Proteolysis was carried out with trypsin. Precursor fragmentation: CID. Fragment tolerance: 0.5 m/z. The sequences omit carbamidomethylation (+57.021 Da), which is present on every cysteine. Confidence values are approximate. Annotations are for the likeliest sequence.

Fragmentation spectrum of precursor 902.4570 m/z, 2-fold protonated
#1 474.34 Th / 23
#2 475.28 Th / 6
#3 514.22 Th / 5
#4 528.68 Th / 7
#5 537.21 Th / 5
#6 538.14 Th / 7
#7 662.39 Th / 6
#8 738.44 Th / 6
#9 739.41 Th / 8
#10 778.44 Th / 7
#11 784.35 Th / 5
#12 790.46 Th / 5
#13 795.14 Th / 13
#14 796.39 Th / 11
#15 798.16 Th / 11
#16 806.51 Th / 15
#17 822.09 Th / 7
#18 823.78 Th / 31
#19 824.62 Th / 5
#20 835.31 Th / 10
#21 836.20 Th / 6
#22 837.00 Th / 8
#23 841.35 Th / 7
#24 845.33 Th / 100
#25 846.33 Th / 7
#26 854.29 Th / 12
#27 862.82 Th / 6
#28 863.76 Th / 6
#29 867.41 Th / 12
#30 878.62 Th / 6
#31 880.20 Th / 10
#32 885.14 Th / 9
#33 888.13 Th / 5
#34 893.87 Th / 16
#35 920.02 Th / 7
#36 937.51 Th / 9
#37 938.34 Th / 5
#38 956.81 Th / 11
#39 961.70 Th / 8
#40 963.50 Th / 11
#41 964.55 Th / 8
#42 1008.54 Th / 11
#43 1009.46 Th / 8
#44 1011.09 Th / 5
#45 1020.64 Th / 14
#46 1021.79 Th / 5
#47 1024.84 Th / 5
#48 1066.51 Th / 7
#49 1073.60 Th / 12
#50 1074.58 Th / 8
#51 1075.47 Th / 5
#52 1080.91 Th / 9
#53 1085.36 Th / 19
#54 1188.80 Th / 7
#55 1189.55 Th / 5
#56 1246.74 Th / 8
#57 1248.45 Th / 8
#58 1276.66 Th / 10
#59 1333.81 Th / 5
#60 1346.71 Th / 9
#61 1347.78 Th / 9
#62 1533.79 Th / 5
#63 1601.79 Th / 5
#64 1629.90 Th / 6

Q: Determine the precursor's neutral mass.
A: 1802.899 Da; that is (m/z − 1.00728) times 2.

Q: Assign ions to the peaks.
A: y8 = 738.44; y11 = 963.50; y12 = 1020.64; y16 = 1346.71; y19++ = 845.33; b8 = 784.35; b9 = 841.35; b12 = 1066.51; b14 = 1276.66; b19 = 1629.90; y9-NH3 = 778.44; y13-H2O = 1073.60; a19 = 1601.79; y11 13C = 964.55; y12 13C = 1021.79; y16 13C = 1347.78

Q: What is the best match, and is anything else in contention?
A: {"DRGETGPAGPAGPIGPAGAR": "near certain, 99%"}

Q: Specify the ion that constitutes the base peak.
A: The peak at m/z 845.33 is assigned to y19++, which represents the last 19 residues (RGETGPAGPAGPIGPAGAR), charge 2+.